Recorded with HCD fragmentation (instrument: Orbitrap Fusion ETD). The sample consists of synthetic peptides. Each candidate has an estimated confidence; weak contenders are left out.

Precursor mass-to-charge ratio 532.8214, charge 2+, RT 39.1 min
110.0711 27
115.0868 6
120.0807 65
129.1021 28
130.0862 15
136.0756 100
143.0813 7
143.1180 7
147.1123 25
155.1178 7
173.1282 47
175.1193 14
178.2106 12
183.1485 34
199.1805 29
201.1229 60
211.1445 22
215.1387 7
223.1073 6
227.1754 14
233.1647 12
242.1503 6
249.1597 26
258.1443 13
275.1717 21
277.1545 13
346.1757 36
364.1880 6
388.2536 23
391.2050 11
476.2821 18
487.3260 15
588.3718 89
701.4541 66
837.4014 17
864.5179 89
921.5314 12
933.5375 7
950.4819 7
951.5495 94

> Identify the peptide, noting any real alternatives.
1. LSYLTVLQK, 99%

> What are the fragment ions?
y1 +K (147.11), y2 +Q (275.17), y3 +L (388.25), y4 +V (487.33), y5 +T (588.37), y6 +L (701.45), y7 +Y (864.52), y8 +S (951.55), y8++ (476.28), b2 +LS (201.12), b3 +Y (364.19), y1-H2O (129.10), y1-NH3 (130.09), y2-NH3 (258.14), y8-H2O (933.54), b3-H2O (346.18), a2 (173.13), LT internal (215.14), LQ internal (242.15), YL-CO internal (249.16), YL internal (277.15), Y immonium (136.08)